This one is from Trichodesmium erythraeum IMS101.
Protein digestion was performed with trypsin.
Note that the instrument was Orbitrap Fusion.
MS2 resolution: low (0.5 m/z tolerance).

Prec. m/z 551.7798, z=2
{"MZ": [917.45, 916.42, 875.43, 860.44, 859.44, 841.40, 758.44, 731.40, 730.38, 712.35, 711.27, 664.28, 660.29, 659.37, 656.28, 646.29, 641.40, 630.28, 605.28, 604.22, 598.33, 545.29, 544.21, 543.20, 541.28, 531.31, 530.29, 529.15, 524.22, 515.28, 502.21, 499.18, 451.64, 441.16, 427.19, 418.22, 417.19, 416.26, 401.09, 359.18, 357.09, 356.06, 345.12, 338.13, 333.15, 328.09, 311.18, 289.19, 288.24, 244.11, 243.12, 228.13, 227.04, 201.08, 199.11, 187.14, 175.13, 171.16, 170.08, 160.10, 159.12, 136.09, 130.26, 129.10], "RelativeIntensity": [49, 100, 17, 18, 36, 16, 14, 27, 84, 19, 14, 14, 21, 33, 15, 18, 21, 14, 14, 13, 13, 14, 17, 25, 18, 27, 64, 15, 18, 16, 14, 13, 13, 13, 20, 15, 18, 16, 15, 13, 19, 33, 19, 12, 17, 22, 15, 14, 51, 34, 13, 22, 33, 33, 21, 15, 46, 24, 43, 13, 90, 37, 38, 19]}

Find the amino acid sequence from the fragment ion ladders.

Precursor m/z 551.7798 at 2+ works out to 1101.545 Da neutral mass.

y series, C-terminal end first, starting from the mass of water plus a proton (19.018):
y1 175.13: +156.11 = R
y2 288.24: +113.11 = L/I
y3 417.19: +128.95 = E
y4 530.29: +113.10 = L/I
y5 659.37: +129.08 = E
y6 730.38: +71.01 = A
y7 859.44: +129.06 = E
y8 916.42: +56.98 = G
Subtracting the last y ion from MH+: 186.13 = W

The matched sequence, WGEAEIELR, has a theoretical mass of 1101.545 Da. The masses do not tell L from I, so that choice is not read from the ladders.

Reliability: 0.99
Identified fragments:
| m/z | ion |
|---|---|
| 175.13 | y1 |
| 244.11 | b2 |
| 288.24 | y2 |
| 345.12 | a3 |
| 417.19 | y3 |
| 530.29 | y4 |
| 531.31 | y4 isotope |
| 641.40 | y5-H2O |
| 659.37 | y5 |
| 712.35 | y6-H2O |
| 730.38 | y6 |
| 731.40 | y6 isotope |
| 841.40 | y7-H2O |
| 859.44 | y7 |
| 860.44 | y7 isotope |
| 916.42 | y8 |
| 917.45 | y8 isotope |